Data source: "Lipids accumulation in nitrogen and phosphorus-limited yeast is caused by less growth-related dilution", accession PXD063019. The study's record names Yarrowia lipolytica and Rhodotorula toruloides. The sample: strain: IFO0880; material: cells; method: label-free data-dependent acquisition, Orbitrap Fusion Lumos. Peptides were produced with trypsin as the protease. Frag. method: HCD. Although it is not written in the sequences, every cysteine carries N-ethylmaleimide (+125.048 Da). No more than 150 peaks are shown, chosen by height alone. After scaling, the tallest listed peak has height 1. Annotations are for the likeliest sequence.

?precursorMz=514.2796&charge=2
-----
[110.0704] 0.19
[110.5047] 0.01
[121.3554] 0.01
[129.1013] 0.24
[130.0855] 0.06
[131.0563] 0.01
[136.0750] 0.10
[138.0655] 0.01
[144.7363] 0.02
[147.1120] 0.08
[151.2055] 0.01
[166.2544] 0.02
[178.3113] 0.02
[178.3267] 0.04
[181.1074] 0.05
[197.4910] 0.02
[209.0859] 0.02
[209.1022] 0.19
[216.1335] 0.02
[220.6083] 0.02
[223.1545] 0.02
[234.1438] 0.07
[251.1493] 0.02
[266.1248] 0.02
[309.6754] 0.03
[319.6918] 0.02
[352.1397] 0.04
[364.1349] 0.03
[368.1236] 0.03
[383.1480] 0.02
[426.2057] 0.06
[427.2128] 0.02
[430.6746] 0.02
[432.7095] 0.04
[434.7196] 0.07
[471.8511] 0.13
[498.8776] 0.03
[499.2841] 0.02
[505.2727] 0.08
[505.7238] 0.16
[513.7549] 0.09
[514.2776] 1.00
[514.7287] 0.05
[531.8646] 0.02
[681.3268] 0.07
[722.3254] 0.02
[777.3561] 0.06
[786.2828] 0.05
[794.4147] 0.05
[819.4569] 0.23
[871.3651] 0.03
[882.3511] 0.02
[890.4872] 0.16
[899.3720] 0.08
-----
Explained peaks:
ion	m/z
y1	147.1120
y2	234.1438
y8	819.4569
y9	890.4872
b2	209.1022
b3	266.1248
b7	681.3268
b8	794.4147
y1-H2O	129.1013
y1-NH3	130.0855
y2-H2O	216.1335
b9-NH3(2+)	432.7095
a2	181.1074
p-H2O(2+)	505.2727
p(2+)	514.2776
immonium H	110.0704
Call: HAGSLTNLSK, probability 99%
PTMs: none | Elemental formula: C43H74N14O15 | Precursor mass error: -1.1 ppm | Intensity explained: 64% | Bond coverage: 6 of 9 | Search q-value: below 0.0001 | Termini: one end was not made by the enzyme | Stretches of unproven order: S4-N7